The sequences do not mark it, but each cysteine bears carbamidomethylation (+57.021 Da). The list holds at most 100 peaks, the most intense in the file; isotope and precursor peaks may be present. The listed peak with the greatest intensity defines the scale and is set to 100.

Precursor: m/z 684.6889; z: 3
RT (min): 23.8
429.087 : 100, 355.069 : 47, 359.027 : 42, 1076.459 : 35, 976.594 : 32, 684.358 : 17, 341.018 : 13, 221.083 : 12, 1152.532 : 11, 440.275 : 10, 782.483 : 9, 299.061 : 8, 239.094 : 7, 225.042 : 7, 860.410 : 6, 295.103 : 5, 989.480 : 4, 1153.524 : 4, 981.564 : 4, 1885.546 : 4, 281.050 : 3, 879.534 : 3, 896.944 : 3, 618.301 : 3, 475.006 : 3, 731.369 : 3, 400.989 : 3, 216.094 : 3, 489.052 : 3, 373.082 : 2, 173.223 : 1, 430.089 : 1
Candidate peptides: {"FLQGERDDDPPPVVKPSR": "60%"}
Neutral mass: 2051.045 Da
Identified fragments: 440.275 y(8)²⁺, 731.369 b(6), 782.483 y(7), 879.534 y(8), 976.594 y(9), 1076.459 b(9)

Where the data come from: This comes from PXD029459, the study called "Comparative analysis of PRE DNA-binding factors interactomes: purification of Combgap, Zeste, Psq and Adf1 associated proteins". The sample was taken from Drosophila melanogaster. S2 nuclear extract immunoprecipitated with antibody-coupled protein A Sepharose, SDS elution, TCA precipitation, SDC reduction/alkylation, trypsin digestion, SDB-RPS StageTip cleanup; nanoLC C18 reverse phase, Orbitrap Fusion Lumos, DDA with HCD. The peptides result from digestion with trypsin. Mass spectrometer: Orbitrap Fusion Lumos.